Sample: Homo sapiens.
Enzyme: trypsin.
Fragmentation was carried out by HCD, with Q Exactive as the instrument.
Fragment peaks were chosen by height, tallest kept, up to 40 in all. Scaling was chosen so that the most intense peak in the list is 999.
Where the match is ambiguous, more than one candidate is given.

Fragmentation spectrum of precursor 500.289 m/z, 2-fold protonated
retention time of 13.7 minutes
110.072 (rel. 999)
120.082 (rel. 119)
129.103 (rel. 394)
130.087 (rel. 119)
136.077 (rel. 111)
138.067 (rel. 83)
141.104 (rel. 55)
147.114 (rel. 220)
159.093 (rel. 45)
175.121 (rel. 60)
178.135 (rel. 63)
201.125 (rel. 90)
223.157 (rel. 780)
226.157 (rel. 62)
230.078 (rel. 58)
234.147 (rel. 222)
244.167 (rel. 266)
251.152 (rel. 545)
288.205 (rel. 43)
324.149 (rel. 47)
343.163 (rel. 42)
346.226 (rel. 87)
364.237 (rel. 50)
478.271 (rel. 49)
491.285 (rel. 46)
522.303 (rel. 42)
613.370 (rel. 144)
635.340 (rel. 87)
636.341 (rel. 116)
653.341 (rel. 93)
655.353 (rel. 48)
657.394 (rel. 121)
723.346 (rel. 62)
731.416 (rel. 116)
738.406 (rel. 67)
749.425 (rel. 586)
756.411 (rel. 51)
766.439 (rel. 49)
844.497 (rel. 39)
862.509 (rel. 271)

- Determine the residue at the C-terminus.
  K = lysine.

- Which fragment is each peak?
  imm(H) (110.07); a2 (223.16); y7 (749.43); b2 (251.15); y1-H2O (129.10); y8 (862.51); y2 (234.15); y1 (147.11); y1-NH3 (130.09); y6 (636.34); y7-H2O (731.42); b6 (653.34); LS internal (201.13); b6-H2O (635.34); b3-H2O (346.23); b3 (364.24); b7 (766.44); y4 (478.27); parent-H2O^2+ (491.29); b5 (522.30); y8-H2O (844.50)

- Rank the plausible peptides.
  HLIASMLSK 99%

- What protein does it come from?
  Serine/threonine-protein kinase PLK2 (PLK2, Q9NYY3), residues 309 to 317.

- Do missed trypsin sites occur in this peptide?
  Zero.

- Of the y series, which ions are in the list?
  y1, y2, y4, y6, y7 and y8.

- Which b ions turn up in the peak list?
  b2, b3, b5, b6 and b7.